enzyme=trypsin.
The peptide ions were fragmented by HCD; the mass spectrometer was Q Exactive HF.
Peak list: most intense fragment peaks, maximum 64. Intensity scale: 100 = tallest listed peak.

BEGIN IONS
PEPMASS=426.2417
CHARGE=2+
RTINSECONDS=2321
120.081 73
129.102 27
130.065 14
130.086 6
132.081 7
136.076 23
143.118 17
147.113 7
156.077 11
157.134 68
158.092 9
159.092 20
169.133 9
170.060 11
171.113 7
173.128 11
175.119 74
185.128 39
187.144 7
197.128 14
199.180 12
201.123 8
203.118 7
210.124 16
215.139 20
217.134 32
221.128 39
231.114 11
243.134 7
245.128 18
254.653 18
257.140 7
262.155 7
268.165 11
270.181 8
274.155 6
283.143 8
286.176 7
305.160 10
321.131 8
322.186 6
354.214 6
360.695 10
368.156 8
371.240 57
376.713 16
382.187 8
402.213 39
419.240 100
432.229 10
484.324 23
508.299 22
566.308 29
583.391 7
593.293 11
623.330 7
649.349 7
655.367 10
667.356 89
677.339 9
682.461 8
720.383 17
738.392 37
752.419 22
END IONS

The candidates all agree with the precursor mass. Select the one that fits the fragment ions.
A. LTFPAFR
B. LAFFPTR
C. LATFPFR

(C)
Matched ions (b and y): 4 for A, 4 for B and 8 for C.

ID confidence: near certain, 99%
Explained peaks: 120.081 is Imm-F; 157.134 is a2; 158.092 is y1-NH3; 175.119 is y1; 185.128 is b2; 217.134 is FP-CO internal; 245.128 is FP internal; 268.165 is b3-H2O; 286.176 is b3; 305.160 is y2-NH3; 322.186 is y2; 360.695 is y6-H2O^2; 402.213 is y3-NH3; 419.240 is y3; 566.308 is y4; 649.349 is y5-H2O; 667.356 is y5; 720.383 is y6-H2O; 738.392 is y6